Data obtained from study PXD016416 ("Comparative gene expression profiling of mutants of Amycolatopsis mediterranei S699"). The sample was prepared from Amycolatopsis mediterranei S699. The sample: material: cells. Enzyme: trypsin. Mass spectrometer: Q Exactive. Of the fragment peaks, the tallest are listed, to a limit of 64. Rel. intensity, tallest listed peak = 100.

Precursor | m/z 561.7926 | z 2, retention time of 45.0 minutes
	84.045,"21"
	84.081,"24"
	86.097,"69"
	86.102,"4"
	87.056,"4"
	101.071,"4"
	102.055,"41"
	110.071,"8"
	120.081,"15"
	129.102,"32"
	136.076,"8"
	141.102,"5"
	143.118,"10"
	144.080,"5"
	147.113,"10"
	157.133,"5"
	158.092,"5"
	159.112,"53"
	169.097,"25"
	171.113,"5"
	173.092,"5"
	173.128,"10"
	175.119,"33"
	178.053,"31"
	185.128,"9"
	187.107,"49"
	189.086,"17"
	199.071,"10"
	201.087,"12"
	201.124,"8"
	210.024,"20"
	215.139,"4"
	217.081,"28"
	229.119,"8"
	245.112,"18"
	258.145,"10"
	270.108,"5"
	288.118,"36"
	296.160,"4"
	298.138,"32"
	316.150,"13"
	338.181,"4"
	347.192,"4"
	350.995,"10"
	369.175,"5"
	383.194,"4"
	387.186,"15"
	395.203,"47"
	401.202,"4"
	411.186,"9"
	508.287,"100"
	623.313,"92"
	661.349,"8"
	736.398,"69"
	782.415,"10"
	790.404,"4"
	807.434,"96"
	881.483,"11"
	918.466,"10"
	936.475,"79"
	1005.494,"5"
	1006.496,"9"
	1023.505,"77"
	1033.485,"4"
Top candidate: VSEALDLGYR
ID confidence: 0.99
Other candidates: n/a
PTMs: none; Formula: C49H79N13O17; Error: -0.9 ppm; Protein match: DUF1737 domain-containing protein (RAM_41360, A0A9R0UD94); Observed mass: 1121.571 Da; Residues whose order the peaks leave open: none
Annotated peaks:
m/z 84.045: imm(E-H2O)
m/z 86.097: imm(L/I)
m/z 102.055: imm(E)
m/z 136.076: imm(Y)
m/z 143.118: LG-CO internal
m/z 157.133: AL-CO internal
m/z 158.092: y1-NH3+
m/z 159.112: a2+
m/z 169.097: b2-H2O+
m/z 171.113: LG internal
m/z 173.092: EA-CO internal
m/z 175.119: y1+
m/z 185.128: AL internal
m/z 187.107: b2+
m/z 189.086: SE-CO internal
m/z 199.071: SE-H2O internal
m/z 201.087: EA internal
m/z 201.124: LD-CO internal
m/z 217.081: SE internal
m/z 229.119: LD internal
m/z 270.108: SEA-H2O internal
m/z 288.118: SEA internal
m/z 298.138: b3-H2O+
m/z 316.150: b3+
m/z 338.181: y2+
m/z 369.175: b4-H2O+
m/z 387.186: b4+
m/z 395.203: y3+
m/z 401.202: SEAL internal
m/z 508.287: y4+
m/z 623.313: y5+
m/z 736.398: y6+
m/z 790.404: y7-NH3+
m/z 807.434: y7+
m/z 918.466: y8-H2O+
m/z 936.475: y8+
m/z 1005.494: y9-H2O+
m/z 1023.505: y9+